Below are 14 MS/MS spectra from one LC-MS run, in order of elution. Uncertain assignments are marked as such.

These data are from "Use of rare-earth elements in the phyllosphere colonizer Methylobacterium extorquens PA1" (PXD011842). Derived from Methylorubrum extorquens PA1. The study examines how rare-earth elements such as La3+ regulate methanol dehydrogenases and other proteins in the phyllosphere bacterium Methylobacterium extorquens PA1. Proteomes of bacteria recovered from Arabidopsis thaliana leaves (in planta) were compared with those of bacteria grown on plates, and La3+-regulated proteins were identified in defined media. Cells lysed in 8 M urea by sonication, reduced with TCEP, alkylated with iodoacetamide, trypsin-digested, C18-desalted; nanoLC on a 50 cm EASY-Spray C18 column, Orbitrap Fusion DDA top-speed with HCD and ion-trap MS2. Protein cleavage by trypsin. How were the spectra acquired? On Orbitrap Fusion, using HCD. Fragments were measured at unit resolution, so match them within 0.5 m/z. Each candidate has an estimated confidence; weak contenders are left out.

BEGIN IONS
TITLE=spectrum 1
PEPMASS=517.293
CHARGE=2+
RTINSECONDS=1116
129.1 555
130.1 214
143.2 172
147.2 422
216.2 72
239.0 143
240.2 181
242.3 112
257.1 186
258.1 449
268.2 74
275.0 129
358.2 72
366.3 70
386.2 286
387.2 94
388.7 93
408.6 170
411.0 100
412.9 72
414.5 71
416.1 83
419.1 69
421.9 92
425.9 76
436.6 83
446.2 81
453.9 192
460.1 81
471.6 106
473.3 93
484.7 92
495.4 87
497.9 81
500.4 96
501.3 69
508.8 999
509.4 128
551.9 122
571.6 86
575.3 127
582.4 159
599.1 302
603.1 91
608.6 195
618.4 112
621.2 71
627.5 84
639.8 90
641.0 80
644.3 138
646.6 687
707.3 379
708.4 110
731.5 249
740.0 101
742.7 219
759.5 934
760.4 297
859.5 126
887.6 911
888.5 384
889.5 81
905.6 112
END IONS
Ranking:
* AAFREALQK, 0.90
Matched peaks: y1-H2O = 129.1, b2 = 143.2, y1 = 147.2, b4 or y7^2 = 446.2, precursor-H2O^2 = 508.8, b5 = 575.3, a6 = 618.4, b6 = 646.6, a7 = 731.5, b7 = 759.5, b7 isotope = 760.4, a8 = 859.5, b8 = 887.6, b8 isotope = 888.5

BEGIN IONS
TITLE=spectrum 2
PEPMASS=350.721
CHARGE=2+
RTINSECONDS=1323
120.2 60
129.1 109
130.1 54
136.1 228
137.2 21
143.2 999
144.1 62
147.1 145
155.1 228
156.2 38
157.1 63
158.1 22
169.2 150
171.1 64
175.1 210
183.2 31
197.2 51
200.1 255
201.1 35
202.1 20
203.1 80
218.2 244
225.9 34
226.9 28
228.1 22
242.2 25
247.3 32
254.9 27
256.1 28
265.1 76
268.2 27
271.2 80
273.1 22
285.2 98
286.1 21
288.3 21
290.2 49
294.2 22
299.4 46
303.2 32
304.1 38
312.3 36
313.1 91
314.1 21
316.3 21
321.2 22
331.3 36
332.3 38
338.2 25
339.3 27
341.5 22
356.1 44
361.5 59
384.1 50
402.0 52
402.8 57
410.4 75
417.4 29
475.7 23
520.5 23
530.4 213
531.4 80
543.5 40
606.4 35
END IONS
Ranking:
* GIGAAIAK, 0.85
Matched peaks: y1-H2O = 129.1, a2 = 143.2, y1 = 147.1, b2 = 171.1, a3 or y2-H2O = 200.1, y2 = 218.2, a4 = 271.2, y3-H2O = 313.1, y3 = 331.3, y6 = 530.4, y6 isotope = 531.4

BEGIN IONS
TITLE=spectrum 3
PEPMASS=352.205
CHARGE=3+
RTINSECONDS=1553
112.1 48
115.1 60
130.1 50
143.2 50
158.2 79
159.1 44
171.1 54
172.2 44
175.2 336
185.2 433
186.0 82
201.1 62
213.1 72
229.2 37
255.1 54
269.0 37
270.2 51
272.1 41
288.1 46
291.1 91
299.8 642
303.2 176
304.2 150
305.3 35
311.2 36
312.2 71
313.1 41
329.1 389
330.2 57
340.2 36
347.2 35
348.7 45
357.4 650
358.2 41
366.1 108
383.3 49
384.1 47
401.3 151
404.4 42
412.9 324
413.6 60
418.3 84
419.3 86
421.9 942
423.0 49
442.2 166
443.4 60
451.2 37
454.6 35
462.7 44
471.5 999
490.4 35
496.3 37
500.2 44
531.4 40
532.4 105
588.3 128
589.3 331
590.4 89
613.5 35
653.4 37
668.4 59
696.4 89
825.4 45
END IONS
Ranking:
* LVEDRIPGR, 0.98
Matched peaks: y1 = 175.2, a2 = 185.2, b2 = 213.1, y5^2 = 299.8, y3 = 329.1, y6^2 = 357.4, y7^2 = 421.9, y4 = 442.2, y4 isotope = 443.4, y8^2 = 471.5, y6-NH3 = 696.4

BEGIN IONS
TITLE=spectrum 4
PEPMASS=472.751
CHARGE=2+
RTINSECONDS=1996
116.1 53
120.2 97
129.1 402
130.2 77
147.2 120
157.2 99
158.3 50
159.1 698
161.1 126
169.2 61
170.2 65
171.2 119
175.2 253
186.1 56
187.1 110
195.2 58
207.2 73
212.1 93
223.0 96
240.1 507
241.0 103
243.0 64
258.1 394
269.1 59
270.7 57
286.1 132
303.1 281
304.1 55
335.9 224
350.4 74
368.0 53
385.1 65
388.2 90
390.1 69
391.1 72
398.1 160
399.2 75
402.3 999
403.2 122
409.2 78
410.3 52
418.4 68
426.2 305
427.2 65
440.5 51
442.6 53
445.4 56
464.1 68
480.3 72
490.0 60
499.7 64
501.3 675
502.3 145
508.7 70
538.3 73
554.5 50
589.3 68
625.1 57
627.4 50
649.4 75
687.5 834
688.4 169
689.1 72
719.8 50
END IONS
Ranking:
* EQWVVQR, 0.95
Matched peaks: y1-H2O = 157.2, imm. W = 159.1, y1 = 175.2, b2-H2O = 240.1, b2 = 258.1, y2-NH3 = 286.1, y2 = 303.1, y3 = 402.3, y3 isotope = 403.2, b3-H2O = 426.2, y4 = 501.3, y4 isotope = 502.3, y5 = 687.5, y5 isotope = 688.4

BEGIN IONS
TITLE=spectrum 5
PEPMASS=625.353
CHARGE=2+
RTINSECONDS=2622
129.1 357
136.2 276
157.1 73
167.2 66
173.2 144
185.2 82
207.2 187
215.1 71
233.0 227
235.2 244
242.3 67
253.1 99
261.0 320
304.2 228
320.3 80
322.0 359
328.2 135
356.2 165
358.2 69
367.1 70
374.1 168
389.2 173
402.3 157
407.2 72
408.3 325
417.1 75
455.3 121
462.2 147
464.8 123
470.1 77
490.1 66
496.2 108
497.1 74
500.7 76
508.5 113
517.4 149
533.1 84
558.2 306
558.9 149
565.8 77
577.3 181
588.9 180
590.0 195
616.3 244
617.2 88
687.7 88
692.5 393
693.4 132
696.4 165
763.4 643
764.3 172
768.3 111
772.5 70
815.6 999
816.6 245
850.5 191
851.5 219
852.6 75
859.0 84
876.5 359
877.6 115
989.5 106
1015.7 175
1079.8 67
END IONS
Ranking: no reliable match

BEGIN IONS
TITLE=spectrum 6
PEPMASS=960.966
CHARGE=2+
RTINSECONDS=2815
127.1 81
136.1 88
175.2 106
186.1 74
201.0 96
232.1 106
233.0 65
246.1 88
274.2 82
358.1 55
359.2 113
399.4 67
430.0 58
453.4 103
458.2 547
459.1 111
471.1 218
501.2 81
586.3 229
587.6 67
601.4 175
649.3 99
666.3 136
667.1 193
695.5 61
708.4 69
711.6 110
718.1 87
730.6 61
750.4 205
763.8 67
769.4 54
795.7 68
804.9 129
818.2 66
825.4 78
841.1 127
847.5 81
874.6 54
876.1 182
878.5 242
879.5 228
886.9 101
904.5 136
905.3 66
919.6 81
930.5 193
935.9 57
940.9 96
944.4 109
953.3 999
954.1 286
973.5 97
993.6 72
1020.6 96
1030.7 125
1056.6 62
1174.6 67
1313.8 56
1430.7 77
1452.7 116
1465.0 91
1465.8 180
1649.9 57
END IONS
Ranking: no peptide assigned

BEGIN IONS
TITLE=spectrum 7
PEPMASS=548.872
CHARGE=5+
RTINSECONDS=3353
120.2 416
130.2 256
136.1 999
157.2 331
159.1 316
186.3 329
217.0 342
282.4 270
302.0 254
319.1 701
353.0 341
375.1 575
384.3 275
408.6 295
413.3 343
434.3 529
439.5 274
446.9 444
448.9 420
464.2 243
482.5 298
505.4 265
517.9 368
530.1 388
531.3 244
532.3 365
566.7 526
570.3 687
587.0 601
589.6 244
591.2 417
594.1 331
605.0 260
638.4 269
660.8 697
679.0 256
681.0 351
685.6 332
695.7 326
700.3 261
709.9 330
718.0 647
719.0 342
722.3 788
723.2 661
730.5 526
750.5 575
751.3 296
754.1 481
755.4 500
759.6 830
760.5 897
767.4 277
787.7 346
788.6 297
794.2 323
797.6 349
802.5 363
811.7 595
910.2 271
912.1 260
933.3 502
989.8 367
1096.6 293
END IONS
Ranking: unassigned

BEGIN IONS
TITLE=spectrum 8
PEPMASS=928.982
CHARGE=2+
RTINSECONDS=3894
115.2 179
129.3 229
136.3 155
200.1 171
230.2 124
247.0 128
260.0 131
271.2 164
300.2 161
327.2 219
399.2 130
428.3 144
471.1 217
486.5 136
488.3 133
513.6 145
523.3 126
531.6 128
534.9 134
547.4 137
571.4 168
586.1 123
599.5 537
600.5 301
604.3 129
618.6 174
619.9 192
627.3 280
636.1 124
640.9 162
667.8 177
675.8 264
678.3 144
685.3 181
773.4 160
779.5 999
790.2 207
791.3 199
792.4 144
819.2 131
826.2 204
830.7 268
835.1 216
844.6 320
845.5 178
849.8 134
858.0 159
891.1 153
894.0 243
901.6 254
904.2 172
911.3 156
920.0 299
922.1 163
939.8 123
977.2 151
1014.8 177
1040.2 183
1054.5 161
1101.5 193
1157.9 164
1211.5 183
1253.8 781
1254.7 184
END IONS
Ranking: unassigned

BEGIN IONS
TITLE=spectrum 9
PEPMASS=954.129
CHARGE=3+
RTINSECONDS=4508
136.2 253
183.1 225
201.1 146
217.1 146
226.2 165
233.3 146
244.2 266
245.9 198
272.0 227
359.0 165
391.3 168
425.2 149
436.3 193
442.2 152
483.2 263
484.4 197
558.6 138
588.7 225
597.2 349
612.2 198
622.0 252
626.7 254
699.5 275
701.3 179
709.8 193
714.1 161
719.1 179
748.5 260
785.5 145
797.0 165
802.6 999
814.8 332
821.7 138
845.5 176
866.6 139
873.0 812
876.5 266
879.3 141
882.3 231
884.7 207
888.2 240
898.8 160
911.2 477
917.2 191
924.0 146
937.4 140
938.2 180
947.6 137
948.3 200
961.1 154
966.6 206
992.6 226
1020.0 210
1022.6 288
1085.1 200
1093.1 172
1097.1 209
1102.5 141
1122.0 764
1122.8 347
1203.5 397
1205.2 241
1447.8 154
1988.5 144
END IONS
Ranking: no confident match

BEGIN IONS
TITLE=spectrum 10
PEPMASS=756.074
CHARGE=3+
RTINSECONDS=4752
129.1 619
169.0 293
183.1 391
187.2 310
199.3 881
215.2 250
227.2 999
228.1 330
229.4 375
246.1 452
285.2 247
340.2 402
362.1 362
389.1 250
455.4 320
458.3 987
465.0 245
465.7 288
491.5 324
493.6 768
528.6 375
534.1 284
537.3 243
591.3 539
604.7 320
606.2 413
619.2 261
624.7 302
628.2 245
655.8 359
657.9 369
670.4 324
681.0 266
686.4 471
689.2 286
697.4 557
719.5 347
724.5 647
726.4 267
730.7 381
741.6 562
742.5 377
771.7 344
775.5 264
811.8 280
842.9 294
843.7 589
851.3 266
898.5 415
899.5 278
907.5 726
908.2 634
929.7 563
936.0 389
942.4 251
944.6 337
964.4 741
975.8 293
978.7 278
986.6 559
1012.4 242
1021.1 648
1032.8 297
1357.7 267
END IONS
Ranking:
* LLLIEYEAVRPIDPADPDAR, 0.90
Matched peaks: a2 = 199.3, b2 = 227.2, y2 = 246.1, b3 = 340.2, y4 = 458.3, y13^3 = 465.0, y10^2 = 534.1, y18^3 = 681.0, y7 = 741.6, b14^2 = 811.8, y15^2 = 842.9, y16^2 = 907.5, y17^2 = 964.4

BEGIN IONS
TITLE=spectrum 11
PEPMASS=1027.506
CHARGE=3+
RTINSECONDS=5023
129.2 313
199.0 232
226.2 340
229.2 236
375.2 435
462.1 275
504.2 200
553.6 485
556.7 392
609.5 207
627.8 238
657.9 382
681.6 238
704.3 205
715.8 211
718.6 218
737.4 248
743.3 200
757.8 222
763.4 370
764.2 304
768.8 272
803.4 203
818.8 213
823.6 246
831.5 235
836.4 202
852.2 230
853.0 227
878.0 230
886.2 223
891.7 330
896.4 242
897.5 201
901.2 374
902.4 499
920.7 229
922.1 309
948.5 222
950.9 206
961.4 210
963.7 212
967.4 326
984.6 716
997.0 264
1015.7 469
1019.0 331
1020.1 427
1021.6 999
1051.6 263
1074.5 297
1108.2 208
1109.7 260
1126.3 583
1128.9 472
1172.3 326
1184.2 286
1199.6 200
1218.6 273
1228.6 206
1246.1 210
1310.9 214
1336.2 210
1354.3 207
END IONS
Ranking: unidentified

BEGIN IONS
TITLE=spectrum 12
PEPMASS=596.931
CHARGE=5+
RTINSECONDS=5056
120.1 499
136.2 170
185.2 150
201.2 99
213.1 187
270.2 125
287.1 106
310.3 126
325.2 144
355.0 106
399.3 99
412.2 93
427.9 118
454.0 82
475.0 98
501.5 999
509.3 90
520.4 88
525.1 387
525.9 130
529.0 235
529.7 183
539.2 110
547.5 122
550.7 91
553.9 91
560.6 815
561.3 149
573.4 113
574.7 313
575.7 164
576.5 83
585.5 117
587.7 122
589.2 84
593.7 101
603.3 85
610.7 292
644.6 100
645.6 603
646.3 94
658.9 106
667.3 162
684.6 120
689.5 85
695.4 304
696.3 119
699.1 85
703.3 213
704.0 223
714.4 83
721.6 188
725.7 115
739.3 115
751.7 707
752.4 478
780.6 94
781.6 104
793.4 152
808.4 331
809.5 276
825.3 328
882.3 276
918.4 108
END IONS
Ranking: unknown

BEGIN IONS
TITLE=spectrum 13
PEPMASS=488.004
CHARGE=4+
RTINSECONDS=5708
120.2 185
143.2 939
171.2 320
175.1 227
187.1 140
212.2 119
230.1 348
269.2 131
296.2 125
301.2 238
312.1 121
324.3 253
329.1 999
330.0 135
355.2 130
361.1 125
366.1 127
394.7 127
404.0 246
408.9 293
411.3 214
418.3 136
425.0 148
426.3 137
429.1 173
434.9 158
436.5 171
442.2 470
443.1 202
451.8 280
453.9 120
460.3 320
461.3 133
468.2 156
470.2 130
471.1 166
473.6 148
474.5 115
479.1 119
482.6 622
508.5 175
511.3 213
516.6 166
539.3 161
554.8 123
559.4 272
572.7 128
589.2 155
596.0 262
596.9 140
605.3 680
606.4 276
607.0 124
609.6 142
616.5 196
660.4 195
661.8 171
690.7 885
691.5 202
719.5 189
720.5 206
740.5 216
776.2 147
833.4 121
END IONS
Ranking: unassigned

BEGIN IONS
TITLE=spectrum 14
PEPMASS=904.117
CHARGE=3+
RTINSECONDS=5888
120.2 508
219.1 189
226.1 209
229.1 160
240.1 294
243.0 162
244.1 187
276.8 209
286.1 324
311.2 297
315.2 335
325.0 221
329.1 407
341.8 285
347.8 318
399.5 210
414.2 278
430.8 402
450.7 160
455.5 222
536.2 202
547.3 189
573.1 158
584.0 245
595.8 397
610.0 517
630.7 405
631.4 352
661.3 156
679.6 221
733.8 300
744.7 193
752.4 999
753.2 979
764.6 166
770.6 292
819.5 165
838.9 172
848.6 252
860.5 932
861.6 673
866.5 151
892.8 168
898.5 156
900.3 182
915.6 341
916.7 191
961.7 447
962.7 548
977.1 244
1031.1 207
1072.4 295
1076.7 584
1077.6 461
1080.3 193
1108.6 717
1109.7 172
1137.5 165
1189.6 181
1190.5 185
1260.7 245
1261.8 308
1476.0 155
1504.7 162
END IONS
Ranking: unidentified